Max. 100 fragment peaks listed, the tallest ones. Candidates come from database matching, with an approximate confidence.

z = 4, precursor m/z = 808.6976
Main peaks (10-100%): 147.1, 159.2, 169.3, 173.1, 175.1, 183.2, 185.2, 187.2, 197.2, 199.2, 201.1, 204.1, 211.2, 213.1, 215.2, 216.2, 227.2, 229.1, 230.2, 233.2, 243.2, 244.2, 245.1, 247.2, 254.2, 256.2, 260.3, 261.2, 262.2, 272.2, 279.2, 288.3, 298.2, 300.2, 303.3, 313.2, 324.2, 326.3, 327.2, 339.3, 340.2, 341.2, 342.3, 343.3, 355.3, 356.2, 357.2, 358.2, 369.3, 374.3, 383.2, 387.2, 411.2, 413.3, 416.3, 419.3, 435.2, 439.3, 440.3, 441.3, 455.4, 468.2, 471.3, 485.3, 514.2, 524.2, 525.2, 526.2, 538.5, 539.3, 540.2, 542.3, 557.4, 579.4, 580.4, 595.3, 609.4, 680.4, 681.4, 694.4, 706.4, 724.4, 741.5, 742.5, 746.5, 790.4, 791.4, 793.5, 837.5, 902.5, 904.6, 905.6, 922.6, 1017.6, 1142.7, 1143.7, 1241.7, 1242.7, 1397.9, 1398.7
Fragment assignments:
y_1	175.1
y_2	288.3
y_5	579.4
y_6	680.4
y_8	922.6
y_10	1142.7
y_11	1241.7
y_13	1397.9
y_19++	1017.6
y_22+++	793.5
b_2	243.2
b_3	342.3
b_4	471.3
b_5	542.3
a_2	215.2
y_6 13C	681.4
y_10 13C	1143.7
y_11 13C	1242.7
y_13 13C	1398.7
Peptide: EIVEAVTILETPPMIVVGVVGYIETPHGLR (very high, 99%)
PTMs: none; Molecular formula: C148H243N35O43S; Calculated mass: 3230.7625 Da; Precursor error: -0.4 ppm; Intensity explained: 22%; Organism: Apis mellifera; Measured neutral mass: 3230.761 Da; Residues the ladder does not order: E1-I2, V6-I8, L9-T11, P12-V17, G18-V19, G21-Y22, I23-E24, P26-G28

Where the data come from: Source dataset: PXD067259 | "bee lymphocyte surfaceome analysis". Species of origin: Apis mellifera. Recorded for this sample: material: hemocytes; extract: cell-surface tryptic shaving peptides. Digested with trypsin. Spectra were recorded on Orbitrap Exploris 240 using HCD fragmentation. Fragment tolerance: 0.5 m/z.